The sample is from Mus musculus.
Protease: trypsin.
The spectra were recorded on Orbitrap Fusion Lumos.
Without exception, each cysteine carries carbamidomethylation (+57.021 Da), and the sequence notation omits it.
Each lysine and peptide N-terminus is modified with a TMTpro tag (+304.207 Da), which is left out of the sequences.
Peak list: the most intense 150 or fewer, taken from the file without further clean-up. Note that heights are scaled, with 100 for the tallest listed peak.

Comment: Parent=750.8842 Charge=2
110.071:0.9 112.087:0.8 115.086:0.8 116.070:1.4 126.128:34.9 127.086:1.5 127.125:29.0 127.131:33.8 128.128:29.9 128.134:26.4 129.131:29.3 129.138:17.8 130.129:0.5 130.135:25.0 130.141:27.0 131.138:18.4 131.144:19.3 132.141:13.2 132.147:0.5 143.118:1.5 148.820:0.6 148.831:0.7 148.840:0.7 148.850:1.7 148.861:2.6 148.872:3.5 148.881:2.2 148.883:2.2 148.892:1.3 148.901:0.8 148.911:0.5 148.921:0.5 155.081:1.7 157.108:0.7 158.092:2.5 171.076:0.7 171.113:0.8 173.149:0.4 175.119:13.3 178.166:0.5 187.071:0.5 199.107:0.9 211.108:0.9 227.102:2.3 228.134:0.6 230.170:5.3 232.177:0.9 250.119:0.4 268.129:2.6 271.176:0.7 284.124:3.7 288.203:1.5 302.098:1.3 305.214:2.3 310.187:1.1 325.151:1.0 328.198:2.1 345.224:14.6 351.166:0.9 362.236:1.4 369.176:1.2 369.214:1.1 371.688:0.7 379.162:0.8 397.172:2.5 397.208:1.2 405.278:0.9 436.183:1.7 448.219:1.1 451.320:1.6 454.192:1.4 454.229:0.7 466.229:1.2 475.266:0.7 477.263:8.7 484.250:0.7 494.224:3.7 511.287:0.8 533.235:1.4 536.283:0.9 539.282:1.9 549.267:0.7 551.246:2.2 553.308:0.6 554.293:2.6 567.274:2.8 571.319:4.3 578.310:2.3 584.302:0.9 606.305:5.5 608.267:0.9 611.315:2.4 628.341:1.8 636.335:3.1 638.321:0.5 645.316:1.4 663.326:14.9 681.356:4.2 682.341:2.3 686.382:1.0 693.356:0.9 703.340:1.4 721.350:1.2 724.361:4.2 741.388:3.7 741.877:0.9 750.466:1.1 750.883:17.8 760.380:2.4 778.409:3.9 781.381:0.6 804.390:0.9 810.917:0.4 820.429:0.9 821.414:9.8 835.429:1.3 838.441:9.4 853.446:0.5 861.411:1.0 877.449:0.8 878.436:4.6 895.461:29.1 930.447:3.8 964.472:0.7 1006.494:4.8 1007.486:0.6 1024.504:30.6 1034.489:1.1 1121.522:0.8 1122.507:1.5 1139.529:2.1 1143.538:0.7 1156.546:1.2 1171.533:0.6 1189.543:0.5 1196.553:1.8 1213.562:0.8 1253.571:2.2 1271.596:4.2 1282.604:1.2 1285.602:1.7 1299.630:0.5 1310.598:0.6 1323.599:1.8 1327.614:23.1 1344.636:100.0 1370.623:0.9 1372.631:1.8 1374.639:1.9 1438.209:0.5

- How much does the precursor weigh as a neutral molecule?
  It comes to 1499.754 Da, via (m/z − 1.00728) × 2.

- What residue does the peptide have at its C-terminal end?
  R (arginine).

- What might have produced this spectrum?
  GDEGPP[Oxidation]GPEGLR [probable]

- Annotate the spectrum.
  tag reporter 126.128, tag reporter 127.131, y(10) 1024.504, tag reporter 128.128, tag reporter 129.131, y(9) 895.461, tag reporter 127.125, tag reporter 130.141, tag reporter 128.134, tag reporter 130.135, tag reporter 131.144, tag reporter 131.138, parent^2 750.883, tag reporter 129.138, b(4) 663.326, y(3) 345.224, y(1) 175.119, tag reporter 132.141, y(8)-NH3 821.414, y(8) 838.441, b(2) 477.263, b(3) 606.305, y(10)-H2O 1006.494, y(9)-NH3 878.436, y(5) 571.319, y(7)-NH3 724.361, b(7) 930.447, int PP[Oxidation]GPE 494.224, y(7) 741.388, int EGP 284.124, int P[Oxidation]GPEGL 567.274, y(5)-NH3 554.293, int GPP[Oxidation] 268.129, int EGPP[Oxidation] 397.172, y(1)-NH3 158.092, b(5) 760.380, y(6)-NH3 611.315, a(3) 578.310, intact tag 305.214, int PE 227.102, int PP[Oxidation]GPEG 551.246, y(3)-NH3 328.198, y(11) 1139.529, y(6) 628.341, int GP 155.081, y(11)-NH3 1122.507, int GL-CO 143.118, int GP-CO 127.086, y(2) 288.203, int P[Oxidation]GPEG 454.192, b(1) 362.236, b(4)-H2O 645.316, int DEG 302.098, int PEGL 397.208, b(9) 1156.546, int GPP[Oxidation]G 325.151, parent-H2O^2 741.877, y(8)-H2O 820.429, int PE-CO 199.107, int PP[Oxidation] 211.108, immonium R-NH3 112.087, b(10) 1213.562, y(11)-H2O 1121.522, y(9)-H2O 877.449, int GL 171.113, y(1)-H2O 157.108, y(2)-NH3 271.176, int P[Oxidation]G 171.076, y(5)-H2O 553.308, tag reporter 130.129, tag reporter 132.147, int EG 187.071

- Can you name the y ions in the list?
  y1, y2, y3, y5, y6, y7, y8, y9, y10 and y11.